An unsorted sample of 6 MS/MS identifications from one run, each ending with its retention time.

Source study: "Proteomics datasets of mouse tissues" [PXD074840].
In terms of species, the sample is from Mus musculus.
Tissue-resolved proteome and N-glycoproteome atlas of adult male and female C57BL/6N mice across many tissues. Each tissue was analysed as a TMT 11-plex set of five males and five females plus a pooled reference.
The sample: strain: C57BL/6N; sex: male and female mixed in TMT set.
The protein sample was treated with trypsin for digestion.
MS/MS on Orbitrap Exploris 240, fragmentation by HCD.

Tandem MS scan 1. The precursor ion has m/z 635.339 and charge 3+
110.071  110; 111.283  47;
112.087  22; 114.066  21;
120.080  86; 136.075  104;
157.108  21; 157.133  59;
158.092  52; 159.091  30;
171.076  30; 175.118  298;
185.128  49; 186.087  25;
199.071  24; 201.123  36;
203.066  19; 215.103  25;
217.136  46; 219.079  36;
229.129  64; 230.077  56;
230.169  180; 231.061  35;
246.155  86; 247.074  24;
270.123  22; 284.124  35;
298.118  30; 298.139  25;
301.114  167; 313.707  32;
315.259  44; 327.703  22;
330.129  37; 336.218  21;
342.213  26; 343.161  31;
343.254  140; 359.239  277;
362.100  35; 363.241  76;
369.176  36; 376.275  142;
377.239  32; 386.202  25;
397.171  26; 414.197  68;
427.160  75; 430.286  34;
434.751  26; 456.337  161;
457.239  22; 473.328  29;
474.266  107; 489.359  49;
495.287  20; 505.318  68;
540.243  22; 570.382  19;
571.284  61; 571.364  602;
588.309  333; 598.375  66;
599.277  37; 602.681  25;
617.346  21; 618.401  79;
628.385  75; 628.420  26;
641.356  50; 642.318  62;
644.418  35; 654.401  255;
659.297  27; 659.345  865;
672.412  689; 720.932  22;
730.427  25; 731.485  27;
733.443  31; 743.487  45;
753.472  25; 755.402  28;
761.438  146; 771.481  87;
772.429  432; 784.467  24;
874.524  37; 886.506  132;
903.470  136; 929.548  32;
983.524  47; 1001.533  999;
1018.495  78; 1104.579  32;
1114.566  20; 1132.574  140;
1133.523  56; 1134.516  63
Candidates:
1. [TMT6plex]-LLDTVDDMLANDIAR - secure
Peak labels: 112.087 (immonium R-NH3); 157.108 (y1-H2O+); 157.133 (int. LA-CO); 158.092 (y1-NH3+); 175.118 (y1+); 185.128 (int. LA); 186.087 (int. AN); 201.123 (int. TV); 203.066 (int. DD-CO); 215.103 (int. VD); 219.079 (int. DM-CO); 229.129 (y2-NH3+); 230.077 (int. ND); 230.169 (cleaved tag); 231.061 (int. DD); 246.155 (y2+); 247.074 (int. DM); 301.114 (int. AND); 315.259 (a1+); 330.129 (int. VDD); 342.213 (y3-NH3+); 343.161 (int. NDI); 343.254 (b1+); 359.239 (y3+); 362.100 (int. DDM); 414.197 (int. LAND); 456.337 (b2+); 457.239 (y4-NH3+); 474.266 (y4+); 571.284 (y5-NH3+); 571.364 (b3+); 588.309 (y5+); 642.318 (y6-NH3+); 644.418 (a4+); 654.401 (b4-H2O+); 659.345 (y6+); 672.412 (b4+); 743.487 (a5+); 753.472 (b5-H2O+); 755.402 (y7-NH3+); 771.481 (b5+); 772.429 (y7+); 886.506 (b6+); 903.470 (y8+); 983.524 (b7-H2O+); 1001.533 (b7+); 1018.495 (y9+); 1104.579 (a8+); 1114.566 (b8-H2O+); 1132.574 (b8+); 1133.523 (y10+); 1134.516 (y10+ 13C)
Elution time: 78.5 minutes

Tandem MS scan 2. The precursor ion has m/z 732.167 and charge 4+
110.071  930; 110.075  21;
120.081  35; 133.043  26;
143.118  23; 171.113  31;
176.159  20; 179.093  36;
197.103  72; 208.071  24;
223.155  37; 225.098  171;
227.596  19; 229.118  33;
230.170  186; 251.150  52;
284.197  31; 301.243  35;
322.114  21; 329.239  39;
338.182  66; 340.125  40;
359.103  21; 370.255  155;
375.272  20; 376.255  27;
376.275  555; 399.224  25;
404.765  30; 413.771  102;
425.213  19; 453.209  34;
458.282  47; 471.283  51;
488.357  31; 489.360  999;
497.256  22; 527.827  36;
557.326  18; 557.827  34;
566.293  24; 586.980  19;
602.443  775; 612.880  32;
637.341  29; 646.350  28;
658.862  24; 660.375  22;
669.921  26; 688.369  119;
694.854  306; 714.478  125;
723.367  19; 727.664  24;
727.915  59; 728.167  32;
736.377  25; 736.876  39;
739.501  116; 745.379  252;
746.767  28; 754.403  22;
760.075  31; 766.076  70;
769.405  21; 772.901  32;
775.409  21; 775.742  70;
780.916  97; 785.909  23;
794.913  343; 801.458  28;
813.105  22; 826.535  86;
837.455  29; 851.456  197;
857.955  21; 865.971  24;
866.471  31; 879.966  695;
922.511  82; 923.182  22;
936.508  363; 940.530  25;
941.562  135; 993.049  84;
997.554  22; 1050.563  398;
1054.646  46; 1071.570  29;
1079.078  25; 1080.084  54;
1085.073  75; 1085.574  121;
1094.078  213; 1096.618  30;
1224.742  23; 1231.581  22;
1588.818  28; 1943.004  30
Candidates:
1. [TMT6plex]-VETELRGVC[Carbamidomethyl]DTVLGLLDSHLIK[TMT6plex] - secure
Peak labels: 110.071 (immonium H); 133.043 (immonium C(cam)); 143.118 (int. LG-CO); 171.113 (int. LG); 197.103 (int. SH-CO); 223.155 (int. HL-CO); 225.098 (int. SH); 229.118 (int. LD); 230.170 (cleaved tag); 251.150 (int. HL); 284.197 (int. LGL); 301.243 (a1+); 322.114 (int. DSH-H2O); 329.239 (b1+); 338.182 (int. SHL); 340.125 (int. DSH); 370.255 (y4++); 376.275 (y1+); 399.224 (int. GLLD); 404.765 (y5-H2O++); 413.771 (y5++); 453.209 (int. LDSH); 458.282 (b2+); 471.283 (y6++); 489.360 (y2+); 527.827 (y7++); 557.326 (b8++); 602.443 (y3+); 612.880 (y9++); 637.341 (b9++); 660.375 (a4+); 688.369 (b4+); 694.854 (b10++); 727.664 (prec-H2O++++); 727.915 (prec-NH3++++); 728.167 (prec-NH3++++ 13C); 736.377 (b11-H2O++); 736.876 (b11-H2O++ 13C); 739.501 (y4+); 745.379 (b11++); 746.767 (y18+++); 775.409 (b19+++); 785.909 (b12-H2O++); 794.913 (b12++); 801.458 (b5+); 813.105 (b20+++); 826.535 (y5+); 851.456 (b13++); 866.471 (y21+++); 879.966 (b14++); 936.508 (b15++); 940.530 (b6-NH3+); 941.562 (y6+); 993.049 (b16++); 997.554 (b7-NH3+); 1050.563 (b17++); 1054.646 (y7+); 1085.073 (b18-H2O++); 1085.574 (b18-NH3++); 1094.078 (b18++); 1096.618 (b8-NH3+); 1224.742 (y9+); 1588.818 (b12+)
Elution time: 88.1 minutes

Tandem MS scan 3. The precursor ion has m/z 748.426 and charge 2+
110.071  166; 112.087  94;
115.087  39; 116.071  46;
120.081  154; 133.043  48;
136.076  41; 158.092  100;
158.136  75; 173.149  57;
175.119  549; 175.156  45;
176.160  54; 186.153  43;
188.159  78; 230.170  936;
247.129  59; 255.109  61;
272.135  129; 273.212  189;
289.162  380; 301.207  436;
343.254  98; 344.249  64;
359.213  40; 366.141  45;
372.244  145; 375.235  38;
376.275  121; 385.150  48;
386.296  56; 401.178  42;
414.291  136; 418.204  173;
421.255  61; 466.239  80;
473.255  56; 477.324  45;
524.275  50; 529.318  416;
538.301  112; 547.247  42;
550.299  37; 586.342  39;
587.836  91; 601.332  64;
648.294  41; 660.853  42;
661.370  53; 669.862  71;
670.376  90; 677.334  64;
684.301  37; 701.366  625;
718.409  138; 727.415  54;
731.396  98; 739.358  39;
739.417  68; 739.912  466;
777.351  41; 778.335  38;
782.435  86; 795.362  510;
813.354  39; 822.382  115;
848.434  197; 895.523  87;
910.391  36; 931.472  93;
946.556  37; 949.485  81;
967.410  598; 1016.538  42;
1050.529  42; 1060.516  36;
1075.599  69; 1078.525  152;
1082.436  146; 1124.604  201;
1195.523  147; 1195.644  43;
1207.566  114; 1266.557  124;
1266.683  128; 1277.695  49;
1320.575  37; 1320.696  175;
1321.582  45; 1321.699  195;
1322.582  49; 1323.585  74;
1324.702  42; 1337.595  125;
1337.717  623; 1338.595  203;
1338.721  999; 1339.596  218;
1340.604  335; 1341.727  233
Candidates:
1. [TMT6plex]-AAPGQQLPESLR - secure
Peak labels: 112.087 (immonium R-NH3); 158.092 (y1-NH3+); 175.119 (y1+); 230.170 (cleaved tag); 273.212 (a1+); 301.207 (b1+); 344.249 (a2+); 372.244 (b2+); 375.235 (y3+); 601.332 (y5+); 739.417 (prec-H2O++); 739.912 (prec-NH3++); 782.435 (b6+); 895.523 (b7+); 1124.604 (y10+); 1195.644 (y11+)
Elution time: 37.0 minutes

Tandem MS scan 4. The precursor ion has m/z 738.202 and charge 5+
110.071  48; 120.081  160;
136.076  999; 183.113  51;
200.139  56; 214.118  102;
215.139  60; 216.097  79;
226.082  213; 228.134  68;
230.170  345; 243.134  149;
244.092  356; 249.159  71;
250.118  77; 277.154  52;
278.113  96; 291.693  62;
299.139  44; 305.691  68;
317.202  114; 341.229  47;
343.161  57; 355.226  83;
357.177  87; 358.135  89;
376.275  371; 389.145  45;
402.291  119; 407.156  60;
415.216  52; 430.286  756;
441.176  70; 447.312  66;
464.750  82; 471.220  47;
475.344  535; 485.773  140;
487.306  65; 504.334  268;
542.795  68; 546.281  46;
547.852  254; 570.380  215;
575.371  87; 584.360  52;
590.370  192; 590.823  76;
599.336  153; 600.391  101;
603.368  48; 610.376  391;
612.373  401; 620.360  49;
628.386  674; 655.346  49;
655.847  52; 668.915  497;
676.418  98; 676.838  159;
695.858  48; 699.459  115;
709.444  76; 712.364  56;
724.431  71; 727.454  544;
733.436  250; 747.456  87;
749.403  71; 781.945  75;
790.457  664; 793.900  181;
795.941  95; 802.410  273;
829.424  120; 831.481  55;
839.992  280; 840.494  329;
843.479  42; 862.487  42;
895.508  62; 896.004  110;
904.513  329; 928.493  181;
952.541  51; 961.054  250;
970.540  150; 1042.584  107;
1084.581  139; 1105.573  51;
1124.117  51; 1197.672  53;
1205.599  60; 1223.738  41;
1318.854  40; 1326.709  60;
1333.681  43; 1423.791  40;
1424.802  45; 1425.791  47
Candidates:
1. [TMT6plex]-SIPTVNENLENYYLEVNELEK[TMT6plex]FDVK[TMT6plex] - secure
Peak labels: 120.081 (immonium F); 136.076 (immonium Y); 200.139 (int. NL-CO); 214.118 (int. VN); 215.139 (int. LE-CO); 216.097 (int. NE-CO); 226.082 (int. NE-H2O); 228.134 (int. NL); 230.170 (cleaved tag); 243.134 (int. LE); 244.092 (int. NE); 249.159 (int. YL-CO); 250.118 (int. NY-CO); 277.154 (int. YL); 278.113 (int. NY); 317.202 (b1+); 343.161 (int. VNE); 357.177 (int. ENL); 358.135 (int. NEN); 376.275 (y1+); 389.145 (int. ENY-H2O); 402.291 (a2+); 407.156 (int. ENY); 430.286 (b2+); 441.176 (int. NYY); 471.220 (int. NENL); 475.344 (y2+); 487.306 (int. EK[TMT6plex]); 547.852 (y5++); 590.370 (y3+); 600.391 (a4+); 603.368 (y6-H2O++); 610.376 (b4-H2O+); 612.373 (y6++); 620.360 (int. K[TMT6plex]FD); 628.386 (b4+); 668.915 (y7++); 699.459 (a5+); 709.444 (b5-H2O+); 724.431 (y8-H2O++); 727.454 (b5+); 733.436 (y8++); 749.403 (int. EK[TMT6plex]FD); 781.945 (y9-NH3++); 790.457 (y9++); 831.481 (y10-NH3++); 839.992 (y10++); 840.494 (y10++ 13C); 895.508 (y11-H2O++); 896.004 (y11-NH3++); 904.513 (y11++); 961.054 (y12++); 970.540 (b7+); 1042.584 (y13++); 1084.581 (b8+); 1124.117 (y14++); 1197.672 (b9+); 1223.738 (y6+); 1326.709 (b10+)
Looks chimeric with: [TMT6plex]-DINQEVYNFLATAGAK[TMT6plex] [z=3] - 447.312 (y2+); 504.334 (y3+); 575.371 (y4+); 676.418 (y5+); 747.456 (y6+); 829.424 (b5+); 928.493 (b6+); 1205.599 (b8+)
Elution time: 75.6 minutes

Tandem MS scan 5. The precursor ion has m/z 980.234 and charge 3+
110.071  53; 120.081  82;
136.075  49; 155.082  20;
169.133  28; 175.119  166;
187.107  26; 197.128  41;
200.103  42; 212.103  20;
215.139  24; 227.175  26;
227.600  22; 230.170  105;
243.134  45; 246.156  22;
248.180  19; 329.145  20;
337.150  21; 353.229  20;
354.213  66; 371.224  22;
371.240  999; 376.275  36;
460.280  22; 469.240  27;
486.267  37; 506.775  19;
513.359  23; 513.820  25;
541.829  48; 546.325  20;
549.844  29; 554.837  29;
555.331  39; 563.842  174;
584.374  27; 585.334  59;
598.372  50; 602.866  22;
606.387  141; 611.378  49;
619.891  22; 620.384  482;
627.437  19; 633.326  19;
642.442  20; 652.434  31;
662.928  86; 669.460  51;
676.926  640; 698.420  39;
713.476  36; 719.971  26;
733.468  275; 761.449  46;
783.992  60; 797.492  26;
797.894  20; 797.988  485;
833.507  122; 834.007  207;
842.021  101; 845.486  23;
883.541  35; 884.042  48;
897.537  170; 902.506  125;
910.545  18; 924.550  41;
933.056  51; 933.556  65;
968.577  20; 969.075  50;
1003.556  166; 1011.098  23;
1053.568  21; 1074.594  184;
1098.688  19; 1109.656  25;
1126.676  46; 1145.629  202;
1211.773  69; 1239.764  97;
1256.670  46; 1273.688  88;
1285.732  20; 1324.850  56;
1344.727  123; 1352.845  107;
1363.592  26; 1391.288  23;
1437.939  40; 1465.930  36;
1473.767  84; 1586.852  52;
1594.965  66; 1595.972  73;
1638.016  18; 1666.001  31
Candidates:
1. [TMT6plex]-GLLRPSTATLLLEAQAATGFLVDPVR - secure
Peak labels: 120.081 (immonium F); 169.133 (int. PV-CO); 175.119 (y1+); 197.128 (int. PV); 200.103 (int. AQ); 215.139 (int. TL); 227.175 (int. LL); 230.170 (cleaved tag); 243.134 (int. LE); 329.145 (int. EAQ); 353.229 (y3-H2O+); 354.213 (y3-NH3+); 371.240 (y3+); 469.240 (y4-NH3+); 486.267 (y4+); 513.359 (b3+); 554.837 (b9-H2O++); 555.331 (b9-NH3++); 563.842 (b9++); 585.334 (y5+); 611.378 (b10-H2O++); 620.384 (b10++); 652.434 (b4-NH3+); 669.460 (b4+); 676.926 (b11++); 698.420 (y6+); 733.468 (b12++); 797.988 (b13++); 833.507 (b14++); 834.007 (b14++ 13C); 845.486 (y7+); 897.537 (b15++); 902.506 (y8+); 924.550 (b16-NH3++); 933.056 (b16++); 933.556 (b16++ 13C); 968.577 (b17++); 1003.556 (y9+); 1074.594 (y10+); 1098.688 (a9+); 1109.656 (b9-NH3+); 1126.676 (b9+); 1145.629 (y11+); 1211.773 (a10+); 1239.764 (b10+); 1256.670 (y12-NH3+); 1273.688 (y12+); 1324.850 (a11+); 1344.727 (y13+); 1352.845 (b11+); 1437.939 (a12+); 1465.930 (b12+); 1473.767 (y14+); 1586.852 (y15+); 1594.965 (b13+); 1595.972 (b13+ 13C); 1638.016 (a14+); 1666.001 (b14+)
Elution time: 86.9 minutes

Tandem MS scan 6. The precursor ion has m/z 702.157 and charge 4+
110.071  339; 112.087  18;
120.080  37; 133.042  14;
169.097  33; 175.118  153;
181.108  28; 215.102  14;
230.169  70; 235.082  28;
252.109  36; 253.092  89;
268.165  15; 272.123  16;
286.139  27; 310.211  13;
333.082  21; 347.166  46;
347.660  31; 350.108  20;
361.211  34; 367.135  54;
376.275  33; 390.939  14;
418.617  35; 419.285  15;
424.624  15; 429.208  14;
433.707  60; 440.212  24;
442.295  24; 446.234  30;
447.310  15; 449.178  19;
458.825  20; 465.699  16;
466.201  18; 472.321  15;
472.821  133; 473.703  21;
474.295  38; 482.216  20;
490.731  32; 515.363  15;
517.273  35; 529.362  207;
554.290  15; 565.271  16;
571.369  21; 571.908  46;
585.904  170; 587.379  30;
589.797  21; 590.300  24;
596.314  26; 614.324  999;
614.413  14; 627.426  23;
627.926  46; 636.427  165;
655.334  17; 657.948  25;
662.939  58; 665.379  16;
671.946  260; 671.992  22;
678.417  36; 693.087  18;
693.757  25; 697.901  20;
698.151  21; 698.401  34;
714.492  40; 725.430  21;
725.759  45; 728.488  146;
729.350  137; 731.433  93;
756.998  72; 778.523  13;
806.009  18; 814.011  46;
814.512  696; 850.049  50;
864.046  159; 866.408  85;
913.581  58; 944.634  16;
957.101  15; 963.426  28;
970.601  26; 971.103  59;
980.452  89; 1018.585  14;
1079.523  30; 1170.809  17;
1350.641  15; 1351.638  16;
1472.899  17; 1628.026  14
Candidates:
1. [TMT6plex]-MIIK[TMT6plex]LITAIGDVVNHDPAVGDR - secure
Peak labels: 110.071 (immonium H); 112.087 (immonium R-NH3); 169.097 (int. PA); 175.118 (y1+); 215.102 (int. DV); 230.169 (cleaved tag); 252.109 (int. NH); 253.092 (int. HD); 268.165 (int. PAV); 272.123 (int. GDV); 286.139 (int. IGD); 347.166 (y3+); 361.211 (b1+); 367.135 (int. NHD); 429.208 (y4-NH3+); 433.707 (y8++); 440.212 (int. PAVGD); 446.234 (y4+); 466.201 (int. VNHD); 472.821 (b4++); 474.295 (b2+); 482.216 (y9-NH3++); 490.731 (y9++); 517.273 (y5+); 529.362 (b5++); 585.904 (b6++); 587.379 (b3+); 589.797 (y11++); 590.300 (y11++ 13C); 596.314 (y6-H2O+); 614.324 (y6+); 627.426 (b7-H2O++); 636.427 (b7++); 662.939 (b8-H2O++); 671.946 (b8++); 693.087 (b15+++); 697.901 (prec-NH3++++); 698.151 (prec-NH3++++ 13C); 698.401 (prec-NH3++++ 13C2); 728.488 (b9++); 729.350 (y7+); 731.433 (b16+++); 756.998 (b10++); 814.512 (b11++); 864.046 (b12++); 866.408 (y8+); 913.581 (b13++); 944.634 (b4+); 963.426 (y9-NH3+); 970.601 (b14++); 971.103 (b14++ 13C); 980.452 (y9+); 1079.523 (y10+); 1170.809 (b6+); 1350.641 (y13+); 1351.638 (y13+ 13C); 1628.026 (b11+)
Elution time: 95.4 minutes